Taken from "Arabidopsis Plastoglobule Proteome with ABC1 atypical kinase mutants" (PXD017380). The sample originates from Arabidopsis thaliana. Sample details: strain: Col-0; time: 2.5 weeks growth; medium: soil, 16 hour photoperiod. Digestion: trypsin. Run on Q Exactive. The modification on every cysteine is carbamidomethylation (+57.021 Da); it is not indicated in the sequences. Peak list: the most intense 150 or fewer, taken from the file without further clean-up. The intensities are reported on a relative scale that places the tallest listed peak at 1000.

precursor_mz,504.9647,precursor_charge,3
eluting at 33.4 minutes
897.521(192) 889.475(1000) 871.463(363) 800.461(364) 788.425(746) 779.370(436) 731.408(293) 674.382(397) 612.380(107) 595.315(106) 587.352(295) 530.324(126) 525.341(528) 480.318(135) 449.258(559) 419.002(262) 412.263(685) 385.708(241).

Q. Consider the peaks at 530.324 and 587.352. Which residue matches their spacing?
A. Observed 57.028, residue mass 57.021, matched to glycine (G).

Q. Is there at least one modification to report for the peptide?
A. None.

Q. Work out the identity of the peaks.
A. 385.708 y9-H2O^2; 412.263 b4; 525.341 b5; 530.324 y5; 587.352 y6; 674.382 y7; 731.408 y8; 788.425 y9; 871.463 y10-H2O; 889.475 y10

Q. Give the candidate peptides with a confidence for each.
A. LAVQLVTGGSGVNAVK 0.99